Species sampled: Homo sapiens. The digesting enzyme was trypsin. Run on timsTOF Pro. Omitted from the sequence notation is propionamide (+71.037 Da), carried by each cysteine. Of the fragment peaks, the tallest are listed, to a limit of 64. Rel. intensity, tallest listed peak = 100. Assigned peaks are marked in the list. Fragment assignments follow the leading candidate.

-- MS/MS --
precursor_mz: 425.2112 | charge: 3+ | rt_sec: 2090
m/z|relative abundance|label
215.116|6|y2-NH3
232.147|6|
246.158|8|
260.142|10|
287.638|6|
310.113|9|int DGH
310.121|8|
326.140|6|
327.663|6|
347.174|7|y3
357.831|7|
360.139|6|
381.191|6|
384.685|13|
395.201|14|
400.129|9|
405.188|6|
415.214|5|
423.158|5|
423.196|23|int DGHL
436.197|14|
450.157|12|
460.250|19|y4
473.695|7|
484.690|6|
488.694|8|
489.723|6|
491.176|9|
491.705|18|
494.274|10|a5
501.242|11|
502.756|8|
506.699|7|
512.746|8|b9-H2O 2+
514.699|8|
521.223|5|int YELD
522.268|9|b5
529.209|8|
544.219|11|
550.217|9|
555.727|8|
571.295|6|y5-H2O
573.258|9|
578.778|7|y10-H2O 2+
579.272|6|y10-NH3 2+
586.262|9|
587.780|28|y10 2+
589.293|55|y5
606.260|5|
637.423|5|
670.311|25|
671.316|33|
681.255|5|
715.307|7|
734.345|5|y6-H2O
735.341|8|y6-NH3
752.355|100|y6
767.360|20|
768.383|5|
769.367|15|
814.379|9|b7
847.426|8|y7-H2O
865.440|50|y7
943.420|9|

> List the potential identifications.
VDGHLYELDGR
Confidence in the match: very strong, 99%

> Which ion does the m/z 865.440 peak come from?
Ion: y7. m/z: 865.440. Corresponds to the last 7 residues (LYELDGR), charge 1+.

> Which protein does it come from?
Ubiquitin carboxyl-terminal hydrolase isozyme L1 (UCHL1, P09936), residues 168 to 178 (not unique: other genes encoding it, 1).

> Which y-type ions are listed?
y3, y4, y5, y6, y7 and y10.

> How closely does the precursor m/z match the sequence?
A theoretical m/z of 425.2106 puts the error at +1.5 ppm.